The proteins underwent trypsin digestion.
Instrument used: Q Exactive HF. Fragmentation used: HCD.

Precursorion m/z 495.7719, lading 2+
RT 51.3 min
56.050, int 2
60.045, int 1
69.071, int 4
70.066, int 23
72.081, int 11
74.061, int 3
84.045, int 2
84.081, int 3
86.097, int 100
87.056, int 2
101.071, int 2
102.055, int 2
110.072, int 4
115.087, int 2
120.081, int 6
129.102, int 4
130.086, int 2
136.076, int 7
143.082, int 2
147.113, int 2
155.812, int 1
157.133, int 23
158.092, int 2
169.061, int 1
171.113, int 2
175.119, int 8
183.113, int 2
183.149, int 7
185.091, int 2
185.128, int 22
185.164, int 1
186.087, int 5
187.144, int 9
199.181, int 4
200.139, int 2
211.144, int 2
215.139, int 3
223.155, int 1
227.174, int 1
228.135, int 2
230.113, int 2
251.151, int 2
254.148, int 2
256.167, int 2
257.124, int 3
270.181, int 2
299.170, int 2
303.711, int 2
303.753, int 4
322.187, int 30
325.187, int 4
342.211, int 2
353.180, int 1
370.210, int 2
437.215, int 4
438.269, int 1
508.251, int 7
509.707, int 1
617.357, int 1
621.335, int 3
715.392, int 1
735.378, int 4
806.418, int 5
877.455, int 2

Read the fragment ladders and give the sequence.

Since the precursor at m/z 495.7719 has charge 2+, its neutral mass is 989.529 Da.

The y ladder begins at 19.018 (water plus a proton) and is read from the C-terminus:
y1 175.119: +156.101 = R
y2 322.187: +147.068 = F
y3 437.215: +115.028 = D
y4 508.251: +71.036 = A
y5 621.335: +113.084 = L/I
y6 735.378: +114.043 = N
y7 806.418: +71.040 = A
y8 877.455: +71.037 = A
Whole peptide (MH+) minus the last y ion: 113.08 = L/I

b series read N-terminus first; origin at a proton (1.007):
b2 185.128: +184.121 = a gap, perhaps A + L/I
b3 256.167: +71.039 = A
b4 370.210: +114.043 = N

Peptide: IAANLADFR | calculated mass: 989.529 Da. The steps do not tell L from I, so the letters chosen there are not shown by the ladders.

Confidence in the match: 99%
Assignments: 175.119: y1, 322.187: y2, 437.215: y3, 508.251: y4, 621.335: y5, 735.378: y6, 806.418: y7, 877.455: y8, 185.128: b2, 256.167: b3, 370.210: b4, 158.092: y1-NH3, 353.180: b4-NH3, 157.133: a2, 342.211: a4, 115.087: internal AA-CO, 143.082: internal AA, 186.087: internal AN, 200.139: internal NL-CO, 228.135: internal NL, 257.124: internal AAN, 299.170: internal ANL, 86.097: imm L/I, 87.056: imm N, 120.081: imm F